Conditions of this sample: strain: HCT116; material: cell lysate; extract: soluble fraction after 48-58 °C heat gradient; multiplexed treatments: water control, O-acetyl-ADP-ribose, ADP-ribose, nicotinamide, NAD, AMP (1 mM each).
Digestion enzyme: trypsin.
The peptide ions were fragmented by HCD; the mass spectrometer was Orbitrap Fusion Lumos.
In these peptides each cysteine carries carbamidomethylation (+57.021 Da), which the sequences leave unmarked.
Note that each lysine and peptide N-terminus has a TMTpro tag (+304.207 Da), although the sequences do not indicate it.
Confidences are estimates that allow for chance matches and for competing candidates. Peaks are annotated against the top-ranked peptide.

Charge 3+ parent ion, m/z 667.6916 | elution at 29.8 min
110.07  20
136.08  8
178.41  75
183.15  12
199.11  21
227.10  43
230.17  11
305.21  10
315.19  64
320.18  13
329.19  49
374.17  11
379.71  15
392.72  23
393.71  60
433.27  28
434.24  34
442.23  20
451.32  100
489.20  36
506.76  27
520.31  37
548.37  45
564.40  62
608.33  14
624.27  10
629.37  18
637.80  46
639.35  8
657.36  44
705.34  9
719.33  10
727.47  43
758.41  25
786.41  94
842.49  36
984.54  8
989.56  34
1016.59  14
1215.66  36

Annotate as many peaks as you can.
451.32 y_1 +K | 564.40 y_2 +L | 727.47 y_3 +Y | 842.49 y_4 +D | 989.56 y_5 +F | 1215.66 y_7 +PE | 608.33 y_7^2 | 433.27 b_1 +Q | 520.31 b_2 +S | 657.36 b_3 +H | 329.19 b_3^2 | 786.41 b_4 +E | 393.71 b_4^2 | 442.23 b_5^2 +P | 506.76 b_6^2 +E | 637.80 b_8^2 +FD | 719.33 b_9^2 +Y | 639.35 b_3-H2O | 320.18 b_3-H2O^2 | 629.37 a_3 | 758.41 a_4 | 199.11 EP-CO internal | 227.10 EP internal | 374.17 PEF internal | 489.20 PEFD internal | 110.07 imm. H | 136.08 imm. Y | 305.21 cleaved tag

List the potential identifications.
QSHEPEFDYLK
Chance of being right: 99%

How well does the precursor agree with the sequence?
Theoretical m/z 667.6906; mass error +1.5 ppm.

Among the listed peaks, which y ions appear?
y1, y2, y3, y4, y5 and y7.

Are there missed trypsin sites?
It has none.